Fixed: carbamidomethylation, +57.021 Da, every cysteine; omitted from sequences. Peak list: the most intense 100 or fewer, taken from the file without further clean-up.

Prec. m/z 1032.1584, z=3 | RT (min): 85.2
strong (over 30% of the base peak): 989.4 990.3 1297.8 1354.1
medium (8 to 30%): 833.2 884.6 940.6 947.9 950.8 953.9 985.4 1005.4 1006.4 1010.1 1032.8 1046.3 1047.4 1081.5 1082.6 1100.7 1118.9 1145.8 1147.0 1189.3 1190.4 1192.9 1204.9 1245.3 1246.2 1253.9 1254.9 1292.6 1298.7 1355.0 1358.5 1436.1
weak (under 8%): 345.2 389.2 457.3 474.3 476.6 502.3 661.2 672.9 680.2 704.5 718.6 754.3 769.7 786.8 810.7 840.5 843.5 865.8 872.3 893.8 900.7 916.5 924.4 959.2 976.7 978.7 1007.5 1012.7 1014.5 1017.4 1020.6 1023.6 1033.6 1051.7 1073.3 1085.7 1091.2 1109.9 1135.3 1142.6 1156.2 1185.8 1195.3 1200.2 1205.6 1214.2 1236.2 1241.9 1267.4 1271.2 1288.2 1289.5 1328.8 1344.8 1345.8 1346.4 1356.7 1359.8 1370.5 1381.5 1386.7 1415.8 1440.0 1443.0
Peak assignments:
389.2 b4+
502.3 b5+
940.6 y15++ or y24+++
989.4 y16++
1005.4 b10+
1081.5 y18++
1100.7 b11-H2O+
1145.8 y19++
1189.3 y20++
1253.9 y21++
1328.8 b13+
1358.5 y11+
What it could be:
#1 FAGLLSESEALPLFNFSSHYVTSCFDR | confident, 99%
Error: -0.3 ppm | Share of listed intensity explained: 22% | Protein match: tRNA-5-taurinomethyluridine 2-sulfurtransferase (Tb08.26N11.230, Q581Z9) | Species: Trypanosoma brucei | Precursor neutral mass: 3093.453 Da | Residues the ladder does not order: F1-L4, P12-L13, F14-F16, S17-R27

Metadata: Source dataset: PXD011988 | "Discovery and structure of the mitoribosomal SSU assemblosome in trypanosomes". Taxon: Trypanosoma brucei brucei TREU927. Experimental condition: strain: TREU927; material: affinity-purified mitoribosomal small subunit assembly intermediate. The peptides result from digestion with trypsin. Instrument for these spectra: LTQ Orbitrap Elite. MS2 resolution: low (0.5 m/z tolerance).